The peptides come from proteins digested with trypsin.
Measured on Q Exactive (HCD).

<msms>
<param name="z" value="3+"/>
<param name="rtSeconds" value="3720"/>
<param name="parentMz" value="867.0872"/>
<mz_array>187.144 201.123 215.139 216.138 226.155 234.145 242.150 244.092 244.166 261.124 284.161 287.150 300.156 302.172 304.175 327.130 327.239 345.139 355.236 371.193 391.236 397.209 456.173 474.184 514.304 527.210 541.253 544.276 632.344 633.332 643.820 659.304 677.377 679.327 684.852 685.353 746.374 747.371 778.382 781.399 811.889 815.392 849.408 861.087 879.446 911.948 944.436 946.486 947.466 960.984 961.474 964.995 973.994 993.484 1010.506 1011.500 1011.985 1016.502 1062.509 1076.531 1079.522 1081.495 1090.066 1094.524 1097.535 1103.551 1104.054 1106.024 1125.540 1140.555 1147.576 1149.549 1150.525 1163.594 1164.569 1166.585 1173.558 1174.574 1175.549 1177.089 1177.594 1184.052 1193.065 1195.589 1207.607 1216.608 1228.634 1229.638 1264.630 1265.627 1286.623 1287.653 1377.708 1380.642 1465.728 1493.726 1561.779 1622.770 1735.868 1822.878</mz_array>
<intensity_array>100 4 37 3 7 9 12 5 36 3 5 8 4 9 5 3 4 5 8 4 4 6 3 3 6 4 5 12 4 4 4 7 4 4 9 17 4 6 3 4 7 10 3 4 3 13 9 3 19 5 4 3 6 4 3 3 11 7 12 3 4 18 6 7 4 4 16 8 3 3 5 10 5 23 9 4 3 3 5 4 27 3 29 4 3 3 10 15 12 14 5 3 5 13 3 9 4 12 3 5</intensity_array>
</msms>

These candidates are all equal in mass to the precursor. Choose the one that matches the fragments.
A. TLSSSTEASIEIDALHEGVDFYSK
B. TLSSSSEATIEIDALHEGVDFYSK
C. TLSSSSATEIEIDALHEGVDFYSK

TLSSSTEASIEIDALHEGVDFYSK (A). Totals of matched b and y ions: 25 for A, 21 for B and 21 for C.

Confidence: 0.99
Ion assignments: y2 (234.145), y3 (397.209), y4 (544.276), y5 (659.304), y7 (815.392), y8 (944.436), y9 (1081.495), y9++ (541.253), y11 (1265.627), y12 (1380.642), y13 (1493.726), y13++ (747.371), y14 (1622.770), y14++ (811.889), y15 (1735.868), y16 (1822.878), y16++ (911.948), y17++ (947.466), y18++ (1011.985), y19++ (1062.509), y20++ (1106.024), y21++ (1149.549), y22++ (1193.065), b2 (215.139), b3 (302.172), y22-H2O++ (1184.052), b3-H2O (284.161), b4-H2O (371.193), a2 (187.144), parent-H2O+++ (861.087), internal LS (201.123), internal IDA (300.156)